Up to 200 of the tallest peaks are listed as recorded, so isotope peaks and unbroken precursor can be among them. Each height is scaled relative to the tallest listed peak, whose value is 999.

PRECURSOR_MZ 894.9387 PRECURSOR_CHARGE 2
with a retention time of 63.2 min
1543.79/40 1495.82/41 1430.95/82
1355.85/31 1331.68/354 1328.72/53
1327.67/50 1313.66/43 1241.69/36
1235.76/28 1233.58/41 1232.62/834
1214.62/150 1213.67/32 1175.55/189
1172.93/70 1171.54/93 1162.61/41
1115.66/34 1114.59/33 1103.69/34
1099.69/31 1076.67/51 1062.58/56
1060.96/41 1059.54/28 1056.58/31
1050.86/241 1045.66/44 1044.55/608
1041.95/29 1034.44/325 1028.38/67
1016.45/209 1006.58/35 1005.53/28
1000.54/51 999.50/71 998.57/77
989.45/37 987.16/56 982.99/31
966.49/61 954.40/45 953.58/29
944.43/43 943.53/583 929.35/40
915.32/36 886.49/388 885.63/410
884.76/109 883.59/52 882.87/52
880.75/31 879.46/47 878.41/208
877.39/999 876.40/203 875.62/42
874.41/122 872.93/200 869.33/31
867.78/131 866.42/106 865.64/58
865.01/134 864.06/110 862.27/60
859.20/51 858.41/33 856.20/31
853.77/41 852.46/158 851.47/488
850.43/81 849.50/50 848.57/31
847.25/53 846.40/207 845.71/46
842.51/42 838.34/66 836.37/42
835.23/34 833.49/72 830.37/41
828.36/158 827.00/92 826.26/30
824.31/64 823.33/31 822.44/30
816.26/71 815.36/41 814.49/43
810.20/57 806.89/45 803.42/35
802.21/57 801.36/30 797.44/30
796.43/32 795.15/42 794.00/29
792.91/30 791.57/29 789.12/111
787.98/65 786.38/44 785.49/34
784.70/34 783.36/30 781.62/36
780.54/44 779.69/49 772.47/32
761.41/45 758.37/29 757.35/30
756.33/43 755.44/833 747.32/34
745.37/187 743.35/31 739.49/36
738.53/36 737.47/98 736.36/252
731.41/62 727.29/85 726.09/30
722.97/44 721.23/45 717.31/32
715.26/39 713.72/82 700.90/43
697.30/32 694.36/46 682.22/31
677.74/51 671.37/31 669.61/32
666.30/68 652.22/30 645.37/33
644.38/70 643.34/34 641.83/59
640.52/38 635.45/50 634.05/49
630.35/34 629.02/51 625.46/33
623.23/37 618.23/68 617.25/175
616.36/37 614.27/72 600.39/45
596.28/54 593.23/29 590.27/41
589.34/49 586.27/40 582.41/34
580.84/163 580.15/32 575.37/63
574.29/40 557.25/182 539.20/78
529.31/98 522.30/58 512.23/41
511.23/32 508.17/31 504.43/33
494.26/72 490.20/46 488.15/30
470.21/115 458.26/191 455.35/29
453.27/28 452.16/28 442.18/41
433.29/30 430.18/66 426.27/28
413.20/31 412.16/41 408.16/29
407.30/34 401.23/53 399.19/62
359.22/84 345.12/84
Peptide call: DGGDIVGMTGMPEAVLAR [confident]
Elemental formula: C74H125N21O26S2 | Calculated mass: 1787.8546 Da | Matched intensity: 36% | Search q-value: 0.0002 | Precursor neutral mass: 1787.863 Da | Order not shown by the fragments: D1-D4, G10-M11, P12-E13, A14-V15, A17-R18
What each peak is:
  345.12 b4
  359.22 y3
  430.18 a5
  458.26 b5 or y4
  529.31 y5
  557.25 b6
  586.27 a7
  596.28 b7-H2O
  614.27 b7
  717.31 a8
  727.29 b8-H2O
  745.37 b8
  755.44 y7
  756.33 y7 iso1
  828.36 b9-H2O
  846.40 b9
  847.25 b9 iso1
  885.63 precursor-H2O^2+
  943.53 y9
  944.43 y9 iso1
  1016.45 b11-H2O
  1034.44 b11
  1044.55 y10
  1045.66 y10 iso1
  1175.55 y11
  1214.62 y12-H2O
  1232.62 y12
  1233.58 y12 iso1
  1331.68 y13
  1543.79 b16

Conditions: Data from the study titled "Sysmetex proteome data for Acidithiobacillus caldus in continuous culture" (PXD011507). The sample was obtained from Acidithiobacillus caldus. Acetone-precipitated proteins dissolved in urea/thiourea, reduced with DTT, alkylated with iodoacetamide, digested with LysC then trypsin, desalted on STAGE tips; nano-LC with a 180 min gradient, Orbitrap MS/MS, positive mode, data-dependent acquisition. Conditions of this sample: strain: DSM 8584; genome: GCF_000175575.2; setting: axenic continuous culture, 38 °C; medium: Mackintosh basal salt medium with 5 mM potassium tetrathionate, pH 2.0. Digestion of the proteins employed trypsin. Data were collected with CID fragmentation on LTQ Orbitrap Elite. Low-resolution MS/MS; allow 0.5 m/z on fragment masses.